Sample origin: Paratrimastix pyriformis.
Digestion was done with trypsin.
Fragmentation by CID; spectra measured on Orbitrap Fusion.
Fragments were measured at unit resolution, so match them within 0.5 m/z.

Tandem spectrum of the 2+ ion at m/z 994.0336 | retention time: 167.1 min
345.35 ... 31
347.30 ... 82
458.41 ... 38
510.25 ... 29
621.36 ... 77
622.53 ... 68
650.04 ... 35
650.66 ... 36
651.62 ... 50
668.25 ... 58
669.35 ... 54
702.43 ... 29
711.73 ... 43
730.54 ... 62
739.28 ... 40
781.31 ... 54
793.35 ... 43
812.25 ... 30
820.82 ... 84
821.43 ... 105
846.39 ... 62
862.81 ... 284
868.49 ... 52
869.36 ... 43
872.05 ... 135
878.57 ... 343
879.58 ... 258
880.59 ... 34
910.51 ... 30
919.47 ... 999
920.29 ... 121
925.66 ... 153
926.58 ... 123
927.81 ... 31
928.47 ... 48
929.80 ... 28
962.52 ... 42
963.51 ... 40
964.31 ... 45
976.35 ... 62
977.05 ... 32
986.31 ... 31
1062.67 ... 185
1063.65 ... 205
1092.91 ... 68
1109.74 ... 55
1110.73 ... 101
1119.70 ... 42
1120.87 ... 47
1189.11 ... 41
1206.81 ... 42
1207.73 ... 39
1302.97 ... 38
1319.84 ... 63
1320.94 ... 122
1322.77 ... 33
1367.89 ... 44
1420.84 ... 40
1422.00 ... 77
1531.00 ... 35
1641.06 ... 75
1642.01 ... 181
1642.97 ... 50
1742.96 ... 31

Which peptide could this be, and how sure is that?
[+229.1629]-DIYSGLIAGSITGYTLN
Assignment confidence: 99%

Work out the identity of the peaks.
y3 347.30
y4 510.25
y8 868.49
y9 925.66
y11 1109.74
b1 345.35
b2 458.41
b3 621.36
b6 878.57
b8 1062.67
b9 1119.70
b10 1206.81
b11 1319.84
b12 1420.84
b14 1641.06
b10 iso1 1207.73

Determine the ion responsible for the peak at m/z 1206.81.
Peak at m/z 1206.81, assigned b10: the first 10 residues (DIYSGLIAGS), charge 1+.

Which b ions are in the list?
b1, b2, b3, b6, b8, b9, b10, b11, b12 and b14.

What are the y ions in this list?
y3, y4, y8, y9 and y11.